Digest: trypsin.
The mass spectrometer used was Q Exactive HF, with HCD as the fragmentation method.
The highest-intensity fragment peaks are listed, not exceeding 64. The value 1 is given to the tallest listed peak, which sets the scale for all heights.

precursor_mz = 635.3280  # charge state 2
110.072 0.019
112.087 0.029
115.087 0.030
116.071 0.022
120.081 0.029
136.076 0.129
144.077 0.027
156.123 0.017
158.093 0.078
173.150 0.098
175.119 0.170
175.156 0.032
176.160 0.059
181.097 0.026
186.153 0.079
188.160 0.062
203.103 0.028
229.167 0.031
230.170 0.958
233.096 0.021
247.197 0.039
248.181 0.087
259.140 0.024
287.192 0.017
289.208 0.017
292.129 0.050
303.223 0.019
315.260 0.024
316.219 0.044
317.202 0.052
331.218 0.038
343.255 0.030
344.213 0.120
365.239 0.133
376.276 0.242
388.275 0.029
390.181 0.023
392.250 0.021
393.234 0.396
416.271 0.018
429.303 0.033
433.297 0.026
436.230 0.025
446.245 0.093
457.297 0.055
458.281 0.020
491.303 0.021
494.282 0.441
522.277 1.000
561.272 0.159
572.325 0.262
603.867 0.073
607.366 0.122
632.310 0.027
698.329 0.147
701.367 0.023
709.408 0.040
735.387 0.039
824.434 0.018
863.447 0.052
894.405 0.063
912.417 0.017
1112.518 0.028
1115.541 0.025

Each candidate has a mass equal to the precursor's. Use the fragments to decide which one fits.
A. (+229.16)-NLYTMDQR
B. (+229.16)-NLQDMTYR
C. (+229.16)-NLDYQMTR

C = (+229.16)-NLDYQMTR. The matched b and y ions number 3 for A, 3 for B and 7 for C.

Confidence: confident
What each peak is: imm R-NH3 (112.09); imm Y (136.08); y1-NH3 (158.09); y1 (175.12); cleaved tag (230.17); y2-NH3 (259.14); a1 (316.22); b1 (344.21); y3-NH3 (390.18); a2 (429.30); b2 (457.30); b3 (572.33); y5 (698.33); b4 (735.39); b5 (863.45)